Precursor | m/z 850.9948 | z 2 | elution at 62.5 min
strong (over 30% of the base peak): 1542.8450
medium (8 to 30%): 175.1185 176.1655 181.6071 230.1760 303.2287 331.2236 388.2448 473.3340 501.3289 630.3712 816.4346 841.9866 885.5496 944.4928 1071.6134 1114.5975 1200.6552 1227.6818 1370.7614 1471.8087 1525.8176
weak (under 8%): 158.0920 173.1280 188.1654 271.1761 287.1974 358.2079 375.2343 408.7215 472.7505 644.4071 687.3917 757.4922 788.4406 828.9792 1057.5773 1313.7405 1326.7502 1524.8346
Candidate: [TMT6plex]-TGLEGEQLGIVSLR (confidence 0.99)
Calculated mass: 1699.9671 Da
Backbone bonds with an ion: 12 of 13
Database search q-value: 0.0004
Taxon: Escherichia coli
Peptide ends: one end was not made by the enzyme
Stretches of unproven order: S12-L13
Interpreted peaks: y1-NH3 = 158.09; y1 = 175.12; y2-NH3 = 271.18; a1 = 303.23; b1 = 331.22; y3-NH3 = 358.21; y3 = 375.23; b2 = 388.24; a3 = 473.33; b3 = 501.33; b4 = 630.37; y6 = 644.41; b5 = 687.39; y7 = 757.49; a6 = 788.44; b6 = 816.43; parent-H2O 2+ = 841.99; y8 = 885.55; b7 = 944.49; b8 = 1057.58; y10 = 1071.61; b9 = 1114.60; y11 = 1200.66; b10 = 1227.68; y12 = 1313.74; b11 = 1326.75; y13 = 1370.76

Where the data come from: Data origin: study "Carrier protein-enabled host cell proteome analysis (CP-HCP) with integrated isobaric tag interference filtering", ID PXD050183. organism=Escherichia coli. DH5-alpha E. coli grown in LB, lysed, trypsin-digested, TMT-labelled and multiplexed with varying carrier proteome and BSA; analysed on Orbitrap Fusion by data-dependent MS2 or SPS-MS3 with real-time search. Proteins were cut into peptides with trypsin. Fragment spectra were generated by HCD and measured on Orbitrap Fusion.